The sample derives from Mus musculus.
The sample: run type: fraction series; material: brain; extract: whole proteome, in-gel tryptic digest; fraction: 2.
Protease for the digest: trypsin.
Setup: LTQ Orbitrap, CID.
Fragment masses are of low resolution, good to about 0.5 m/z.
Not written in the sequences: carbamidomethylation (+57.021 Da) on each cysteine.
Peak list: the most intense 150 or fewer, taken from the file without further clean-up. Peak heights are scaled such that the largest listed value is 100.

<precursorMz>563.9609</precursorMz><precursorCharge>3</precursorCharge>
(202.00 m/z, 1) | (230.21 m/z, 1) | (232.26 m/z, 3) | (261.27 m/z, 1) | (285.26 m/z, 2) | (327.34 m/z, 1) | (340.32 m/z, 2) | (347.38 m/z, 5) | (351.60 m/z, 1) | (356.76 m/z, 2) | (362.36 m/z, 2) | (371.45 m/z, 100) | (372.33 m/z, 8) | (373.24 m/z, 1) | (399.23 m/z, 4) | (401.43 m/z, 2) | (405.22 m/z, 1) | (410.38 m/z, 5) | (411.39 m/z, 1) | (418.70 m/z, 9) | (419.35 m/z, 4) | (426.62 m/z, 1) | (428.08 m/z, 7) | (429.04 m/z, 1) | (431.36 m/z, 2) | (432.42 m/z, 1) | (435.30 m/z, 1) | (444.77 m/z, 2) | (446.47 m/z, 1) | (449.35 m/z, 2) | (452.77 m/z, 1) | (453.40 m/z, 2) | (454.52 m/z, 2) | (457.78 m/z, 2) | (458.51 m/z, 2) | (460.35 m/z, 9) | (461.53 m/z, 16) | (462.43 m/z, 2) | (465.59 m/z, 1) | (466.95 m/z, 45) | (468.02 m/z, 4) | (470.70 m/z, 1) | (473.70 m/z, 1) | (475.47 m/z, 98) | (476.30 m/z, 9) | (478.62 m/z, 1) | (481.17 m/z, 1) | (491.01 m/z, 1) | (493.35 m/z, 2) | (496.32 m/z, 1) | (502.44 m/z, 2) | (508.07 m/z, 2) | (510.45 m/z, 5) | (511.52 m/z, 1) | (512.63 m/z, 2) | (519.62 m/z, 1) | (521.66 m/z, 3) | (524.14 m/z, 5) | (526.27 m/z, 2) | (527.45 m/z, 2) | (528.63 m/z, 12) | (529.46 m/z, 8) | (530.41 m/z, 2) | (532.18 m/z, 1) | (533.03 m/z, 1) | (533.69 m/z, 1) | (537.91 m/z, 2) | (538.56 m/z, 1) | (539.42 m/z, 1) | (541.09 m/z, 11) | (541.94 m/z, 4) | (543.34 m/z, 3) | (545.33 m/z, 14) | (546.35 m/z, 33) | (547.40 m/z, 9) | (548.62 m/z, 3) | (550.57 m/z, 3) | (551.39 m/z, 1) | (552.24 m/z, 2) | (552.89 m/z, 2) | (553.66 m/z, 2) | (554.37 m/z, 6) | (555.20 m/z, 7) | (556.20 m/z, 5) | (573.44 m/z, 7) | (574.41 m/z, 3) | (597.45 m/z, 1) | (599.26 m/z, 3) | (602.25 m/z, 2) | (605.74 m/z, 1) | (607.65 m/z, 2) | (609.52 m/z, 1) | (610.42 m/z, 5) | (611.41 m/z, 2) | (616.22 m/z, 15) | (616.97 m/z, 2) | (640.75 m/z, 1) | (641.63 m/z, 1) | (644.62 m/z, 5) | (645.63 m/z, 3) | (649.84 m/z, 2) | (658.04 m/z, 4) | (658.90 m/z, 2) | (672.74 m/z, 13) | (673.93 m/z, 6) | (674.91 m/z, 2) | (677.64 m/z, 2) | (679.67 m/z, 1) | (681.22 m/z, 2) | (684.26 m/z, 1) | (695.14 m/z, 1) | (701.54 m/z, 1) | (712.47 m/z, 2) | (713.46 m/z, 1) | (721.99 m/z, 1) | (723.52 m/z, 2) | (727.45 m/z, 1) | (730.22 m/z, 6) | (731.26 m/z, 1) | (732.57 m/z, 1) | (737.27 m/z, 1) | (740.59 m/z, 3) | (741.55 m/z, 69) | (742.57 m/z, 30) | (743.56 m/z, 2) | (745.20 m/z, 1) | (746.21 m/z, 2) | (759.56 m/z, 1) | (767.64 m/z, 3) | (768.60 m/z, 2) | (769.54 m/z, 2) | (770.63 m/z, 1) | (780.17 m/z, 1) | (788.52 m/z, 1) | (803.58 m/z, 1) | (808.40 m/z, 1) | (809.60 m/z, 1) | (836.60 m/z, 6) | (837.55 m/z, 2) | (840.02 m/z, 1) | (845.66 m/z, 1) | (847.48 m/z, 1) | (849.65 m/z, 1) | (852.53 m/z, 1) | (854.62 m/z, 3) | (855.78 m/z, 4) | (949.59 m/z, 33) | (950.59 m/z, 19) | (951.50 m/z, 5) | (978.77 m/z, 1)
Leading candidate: FHNPNPEIPALLDGR - 99%
Modified residues: none; Precursor mass error: -1.5 ppm; Matched intensity: 53%; Cleavages seen: 9 of 14; Protein: Fatty acid synthase (Fasn, P19096); Protein positions: 359-373; Species: Mus musculus; Measured neutral mass: 1688.861 Da; Cleavage: one end was not made by the enzyme; Order not shown by the fragments: F1-N3, P4-N5, P6-E7, G14-R15
Fragment annotation:
  232.26 y2
  347.38 y3
  371.45 y7 2+
  399.23 b3
  418.70 b7 2+
  460.35 y4
  475.47 b8 2+
  541.09 y10 2+
  573.44 y5
  574.41 y5 iso1
  610.42 b5
  611.41 b5 iso1
  616.22 b11 2+
  644.62 y6
  672.74 b12 2+
  723.52 y7-H2O
  741.55 y7
  742.57 y7 iso1
  854.62 y8
  949.59 b8
  950.59 b8 iso1